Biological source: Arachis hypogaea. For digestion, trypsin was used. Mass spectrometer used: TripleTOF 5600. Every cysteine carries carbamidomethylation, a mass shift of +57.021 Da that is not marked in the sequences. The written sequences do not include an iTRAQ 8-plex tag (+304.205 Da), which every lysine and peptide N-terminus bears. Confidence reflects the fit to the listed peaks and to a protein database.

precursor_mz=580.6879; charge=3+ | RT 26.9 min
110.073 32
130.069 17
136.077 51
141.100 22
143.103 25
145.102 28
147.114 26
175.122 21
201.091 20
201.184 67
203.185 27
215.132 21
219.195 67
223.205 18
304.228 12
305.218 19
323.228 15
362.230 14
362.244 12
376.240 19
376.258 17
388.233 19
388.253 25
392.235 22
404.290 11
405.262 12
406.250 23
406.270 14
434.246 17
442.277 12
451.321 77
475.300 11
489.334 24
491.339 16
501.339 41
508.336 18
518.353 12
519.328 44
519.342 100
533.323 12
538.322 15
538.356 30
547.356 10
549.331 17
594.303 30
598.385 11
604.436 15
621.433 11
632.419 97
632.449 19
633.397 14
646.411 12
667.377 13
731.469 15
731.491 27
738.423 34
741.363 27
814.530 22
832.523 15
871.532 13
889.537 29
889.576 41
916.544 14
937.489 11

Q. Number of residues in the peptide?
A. 11 amino acid residues.

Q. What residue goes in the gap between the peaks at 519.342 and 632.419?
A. The observed gap, 113.077, agrees with the residue mass of leucine or isoleucine (L/I), 113.084.

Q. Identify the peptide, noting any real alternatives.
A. TLIVTGLAESK, secure

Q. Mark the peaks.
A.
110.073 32 ?
130.069 17 ?
136.077 51 ?
141.100 22 ?
143.103 25 ?
145.102 28 ?
147.114 26 ?
175.122 21 ?
201.091 20 ?
201.184 67 ?
203.185 27 ?
215.132 21 ?
219.195 67 ?
223.205 18 ?
304.228 12 ?
305.218 19 ?
323.228 15 ?
362.230 14 ?
362.244 12 ?
376.240 19 ?
376.258 17 ?
388.233 19 ?
388.253 25 ?
392.235 22 ?
404.290 11 ?
405.262 12 ?
406.250 23 ?
406.270 14 ?
434.246 17 ?
442.277 12 ?
451.321 77 y1
475.300 11 ?
489.334 24 ?
491.339 16 ?
501.339 41 b2-H2O
508.336 18 ?
518.353 12 ?
519.328 44 ?
519.342 100 b2
533.323 12 ?
538.322 15 ?
538.356 30 y2
547.356 10 ?
549.331 17 ?
594.303 30 ?
598.385 11 ?
604.436 15 a3
621.433 11 ?
632.419 97 b3
632.449 19 ?
633.397 14 ?
646.411 12 ?
667.377 13 ?
731.469 15 ?
731.491 27 b4
738.423 34 y4
741.363 27 ?
814.530 22 b5-H2O
832.523 15 ?
871.532 13 ?
889.537 29 ?
889.576 41 b6
916.544 14 ?
937.489 11 ?

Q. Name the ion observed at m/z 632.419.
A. The m/z 632.419 peak is b3, meaning the first 3 residues (TLI), charge 1+.